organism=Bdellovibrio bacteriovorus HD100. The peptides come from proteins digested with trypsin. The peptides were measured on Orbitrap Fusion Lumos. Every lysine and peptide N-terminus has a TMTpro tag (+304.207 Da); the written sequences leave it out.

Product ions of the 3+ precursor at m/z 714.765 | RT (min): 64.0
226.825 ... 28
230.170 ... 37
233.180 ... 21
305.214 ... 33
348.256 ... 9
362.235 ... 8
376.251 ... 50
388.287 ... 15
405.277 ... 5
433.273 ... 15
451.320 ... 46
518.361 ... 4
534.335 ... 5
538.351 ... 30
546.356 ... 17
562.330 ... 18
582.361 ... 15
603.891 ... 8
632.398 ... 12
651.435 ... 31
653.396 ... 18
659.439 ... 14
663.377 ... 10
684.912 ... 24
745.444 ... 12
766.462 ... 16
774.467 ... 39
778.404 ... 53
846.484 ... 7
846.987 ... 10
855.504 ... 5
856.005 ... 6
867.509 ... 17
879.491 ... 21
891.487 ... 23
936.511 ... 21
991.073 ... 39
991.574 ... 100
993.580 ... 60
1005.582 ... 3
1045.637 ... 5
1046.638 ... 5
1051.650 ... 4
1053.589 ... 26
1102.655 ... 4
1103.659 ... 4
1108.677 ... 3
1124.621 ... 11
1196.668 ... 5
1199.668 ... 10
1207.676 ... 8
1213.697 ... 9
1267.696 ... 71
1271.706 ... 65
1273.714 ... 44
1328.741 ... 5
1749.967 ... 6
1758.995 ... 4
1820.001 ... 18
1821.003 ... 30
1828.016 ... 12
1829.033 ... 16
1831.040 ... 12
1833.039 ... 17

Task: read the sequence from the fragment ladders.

Neutral mass 2141.273 Da (precursor m/z 714.765, 3+).

Series: y; read from: C-terminus; start: water plus a proton (19.018):
y1 451.320: +432.302 = K(+304.21)
y2 582.361: +131.041 = M
y3 653.396: +71.035 = A
y5 879.491: +226.095 = a gap consistent with E + P
y6 936.511: +57.020 = G
Remainder from the last y ion to MH+: 1205.77 = a gap of unknown composition

b series from the N-terminal end, starting value H+ (1.007):
b1 362.235: +361.228 = G with the terminal +304.21
b2 433.273: +71.038 = A
b3 546.356: +113.083 = L/I
b4 659.439: +113.083 = L/I
b5 774.467: +115.028 = D

The complement of y 936.511 lies 432.31 from b 774.467: K(+304.21)

These steps get as far as GALLDKG(226.095 Da)AMK, leaving the gaps open. Each L may be isoleucine.

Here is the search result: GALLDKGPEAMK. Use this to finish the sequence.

226.095: PE, 226.095 by calculation
The peptide's calculated mass is 2141.270 Da.

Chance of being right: 0.99
What each peak is: [(451.320, "y1"), (582.361, "y2"), (653.396, "y3"), (879.491, "y5"), (936.511, "y6"), (684.912, "y7^2"), (855.504, "y10^2"), (362.235, "b1"), (433.273, "b2"), (546.356, "b3"), (659.439, "b4"), (774.467, "b5"), (603.891, "b6^2"), (632.398, "b7^2"), (745.444, "b9^2"), (846.484, "b11^2"), (846.987, "y10-NH3^2"), (405.277, "a2"), (518.361, "a3"), (305.214, "cleaved tag"), (856.005, "y10^2 isotope")]
Further peaks fit a co-eluting peptide: AWTDISK, 2+, precursor 714.92. Ions: y2 538.351, b2 562.330, y3 651.435, b3 663.377, y4 766.462, b4 778.404, y5 867.509, b5 891.487, y6 1053.589